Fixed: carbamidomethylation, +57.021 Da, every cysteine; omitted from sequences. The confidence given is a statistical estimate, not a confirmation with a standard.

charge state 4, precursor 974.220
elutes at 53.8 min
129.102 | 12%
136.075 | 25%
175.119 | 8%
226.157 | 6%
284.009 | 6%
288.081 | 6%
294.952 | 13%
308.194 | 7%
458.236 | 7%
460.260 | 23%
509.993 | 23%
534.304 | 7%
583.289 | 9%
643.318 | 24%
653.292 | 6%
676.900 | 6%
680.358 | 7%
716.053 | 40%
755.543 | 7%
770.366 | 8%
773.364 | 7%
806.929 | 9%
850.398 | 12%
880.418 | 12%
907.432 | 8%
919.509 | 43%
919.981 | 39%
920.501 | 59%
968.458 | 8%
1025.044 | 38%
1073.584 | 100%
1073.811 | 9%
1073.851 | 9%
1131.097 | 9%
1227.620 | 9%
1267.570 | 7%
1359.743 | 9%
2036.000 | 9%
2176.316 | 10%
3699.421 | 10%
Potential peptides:
- GDDYFNYNVQQTSTN[Deamidated]PPLPEPGYFTKPPIAAHASR (doubtful)
- GDDYFNYNVQQTSTNPPLPEPGYFTKPPIAAHASR at M+1 (doubtful)
- GDDYFNYN[Deamidated]VQQTSTNPPLPEPGYFTKPPIAAHASR (doubtful)
- GDDYFN[Deamidated]YNVQQTSTNPPLPEPGYFTKPPIAAHASR (doubtful)
Precursor neutral mass: 3892.851 Da
Peak identities for the leading candidate:
1073.584: y(20)++
919.509: y(9)
716.053: y(20)+++
919.981: y(17)++
1025.044: y(19)++
136.075: Imm-Y
460.260: y(9)++
806.929: y(15)++
1131.097: y(21)++
175.119: y(1)
308.194: internal PPL
288.081: b(3)
226.157: internal KP

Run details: The sample analysed here came from Homo sapiens. Cleavage enzyme: trypsin. Precursors were fragmented using HCD.